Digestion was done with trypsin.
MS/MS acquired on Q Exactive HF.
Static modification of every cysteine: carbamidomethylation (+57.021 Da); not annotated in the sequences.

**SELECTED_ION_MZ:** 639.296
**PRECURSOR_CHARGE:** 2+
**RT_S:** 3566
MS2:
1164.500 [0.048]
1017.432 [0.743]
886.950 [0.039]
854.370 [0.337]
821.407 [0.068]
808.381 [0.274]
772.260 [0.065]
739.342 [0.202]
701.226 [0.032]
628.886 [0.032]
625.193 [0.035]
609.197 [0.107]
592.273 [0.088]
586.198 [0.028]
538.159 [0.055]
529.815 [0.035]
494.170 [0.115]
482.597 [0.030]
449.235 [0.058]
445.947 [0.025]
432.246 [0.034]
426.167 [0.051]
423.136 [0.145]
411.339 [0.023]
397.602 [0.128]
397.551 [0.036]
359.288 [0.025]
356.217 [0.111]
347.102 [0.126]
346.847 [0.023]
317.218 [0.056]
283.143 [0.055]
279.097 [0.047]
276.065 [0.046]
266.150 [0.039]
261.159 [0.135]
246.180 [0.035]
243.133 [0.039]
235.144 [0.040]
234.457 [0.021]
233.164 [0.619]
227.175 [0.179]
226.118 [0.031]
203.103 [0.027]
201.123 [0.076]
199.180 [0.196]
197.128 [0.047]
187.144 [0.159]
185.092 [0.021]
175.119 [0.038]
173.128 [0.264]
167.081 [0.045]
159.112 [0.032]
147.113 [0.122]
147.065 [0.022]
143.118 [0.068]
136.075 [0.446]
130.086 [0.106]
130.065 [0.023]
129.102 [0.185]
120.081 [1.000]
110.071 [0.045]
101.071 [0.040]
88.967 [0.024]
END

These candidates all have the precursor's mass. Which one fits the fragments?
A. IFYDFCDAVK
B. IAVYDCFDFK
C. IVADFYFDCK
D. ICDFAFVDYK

A: IFYDFCDAVK.

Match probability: 0.99
What each peak is: 120.081 = immonium F | 129.102 = y(1)-H2O | 130.086 = y(1)-NH3 | 136.075 = immonium Y | 147.113 = y(1) | 233.164 = a(2) | 246.180 = y(2) | 261.159 = b(2) | 276.065 = internal-CD | 279.097 = internal-YD | 317.218 = y(3) | 347.102 = internal-CDA | 423.136 = internal-DFC | 426.167 = internal-FYD | 432.246 = y(4) | 494.170 = internal-FCDA | 538.159 = internal-DFCD | 586.198 = internal-YDFC | 592.273 = y(5) | 739.342 = y(6) | 854.370 = y(7) | 1017.432 = y(8) | 1164.500 = y(9)